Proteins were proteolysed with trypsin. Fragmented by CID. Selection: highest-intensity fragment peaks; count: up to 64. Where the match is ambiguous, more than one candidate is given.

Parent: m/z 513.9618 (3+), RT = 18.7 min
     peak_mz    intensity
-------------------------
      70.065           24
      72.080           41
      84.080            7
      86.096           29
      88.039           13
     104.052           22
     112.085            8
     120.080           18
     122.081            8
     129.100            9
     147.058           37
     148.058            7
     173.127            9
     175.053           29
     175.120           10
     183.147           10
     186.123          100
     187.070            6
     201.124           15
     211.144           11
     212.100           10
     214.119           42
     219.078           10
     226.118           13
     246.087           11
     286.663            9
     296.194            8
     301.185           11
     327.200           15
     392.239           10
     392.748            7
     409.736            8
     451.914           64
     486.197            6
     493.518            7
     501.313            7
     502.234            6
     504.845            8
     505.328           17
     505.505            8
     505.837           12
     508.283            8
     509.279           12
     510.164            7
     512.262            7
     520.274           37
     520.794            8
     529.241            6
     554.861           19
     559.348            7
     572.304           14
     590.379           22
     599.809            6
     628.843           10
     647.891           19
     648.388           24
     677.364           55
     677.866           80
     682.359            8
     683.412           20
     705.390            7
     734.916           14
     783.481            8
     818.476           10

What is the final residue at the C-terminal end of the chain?
R (arginine).

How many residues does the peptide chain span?
The peptide has 15 residues.

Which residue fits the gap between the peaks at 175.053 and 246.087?
The step is 71.034; alanine (A) has residue mass 71.037 and matches it.

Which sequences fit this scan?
{"ACADAVILPLKAQAR": "secure, 99%"}

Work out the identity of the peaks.
- y_1, 175.12
- y_7, 783.48
- y_7++, 392.24
- y_9++, 505.33
- y_10++, 554.86
- y_11++, 590.38
- y_12++, 647.89
- y_13++, 683.41
- y_14++, 734.92
- b_2, 175.05
- b_3, 246.09
- a_2, 147.06
- precursor-NH3+++, 508.28
- imm P, 70.07
- imm V, 72.08
- imm K-NH3, 84.08
- imm L/I, 86.10
- imm D, 88.04
- imm R-NH3, 112.09
- y_12++ M+1, 648.39

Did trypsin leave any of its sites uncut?
The enzyme failed to cut after K11, giving a count of 1.

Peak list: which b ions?
b2 and b3.

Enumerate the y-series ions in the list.
y1, y7, y9, y10, y11, y12, y13 and y14.

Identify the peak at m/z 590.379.
The annotation at m/z 590.379 is y_11++, which stands for the last 11 residues (AVILPLKAQAR), charge 2+.